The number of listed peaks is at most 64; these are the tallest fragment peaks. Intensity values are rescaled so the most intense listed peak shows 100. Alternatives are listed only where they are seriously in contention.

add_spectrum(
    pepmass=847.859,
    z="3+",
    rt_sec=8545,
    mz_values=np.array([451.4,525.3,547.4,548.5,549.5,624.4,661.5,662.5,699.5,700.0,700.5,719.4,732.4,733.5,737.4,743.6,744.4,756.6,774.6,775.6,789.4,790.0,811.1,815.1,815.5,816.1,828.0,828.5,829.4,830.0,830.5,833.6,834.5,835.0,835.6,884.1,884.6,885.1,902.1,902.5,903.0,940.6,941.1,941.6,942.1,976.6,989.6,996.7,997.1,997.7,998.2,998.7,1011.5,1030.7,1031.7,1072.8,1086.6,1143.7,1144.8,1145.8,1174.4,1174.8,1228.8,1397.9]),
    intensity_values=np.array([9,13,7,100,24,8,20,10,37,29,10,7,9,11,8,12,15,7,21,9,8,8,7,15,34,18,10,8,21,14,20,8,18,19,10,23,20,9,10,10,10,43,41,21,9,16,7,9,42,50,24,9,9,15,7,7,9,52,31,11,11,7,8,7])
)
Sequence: [+304.2054]-VTIAQGGVLPN[+0.9840]IQAVLLPK[+304.2054] via the M+1 peak
Estimated confidence: 85%
Alternatives: something unlisted, 15%
Elemental formula: C103[13C]14H202N28[15N]2O31 | Theoretical neutral mass: 2539.5563 Da | Explained intensity: 43% | Bond coverage: 7 of 18 | Neutral mass: 2540.555 Da (M+1 peak) | Stretches of unproven order: V1-V8, P10-I12, Q13-V15
Interpreted peaks:
y2+: 548.5
b9+: 1143.7
b16++: 940.6
b17++: 997.1
y10++: 699.5
b9+ 13C: 1144.8
y2+ 13C: 549.5
b15++: 884.1
y4+: 774.6
y3+: 661.5
b14++ or y13++: 834.5
b8+: 1030.7
y3+ 13C: 662.5
y1+: 451.4
y4+ 13C: 775.6
b13-H2O++: 790.0
y10+: 1397.9
b8+ 13C: 1031.7
y7+: 1072.8

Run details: The sample derives from Rattus norvegicus. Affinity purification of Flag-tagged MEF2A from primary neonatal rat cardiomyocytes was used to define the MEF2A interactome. Enzymatic digestion was performed using trypsin. Fragmentation was carried out by CID, with Orbitrap Fusion as the instrument. The fragment scans are low resolution (about ±0.5 m/z).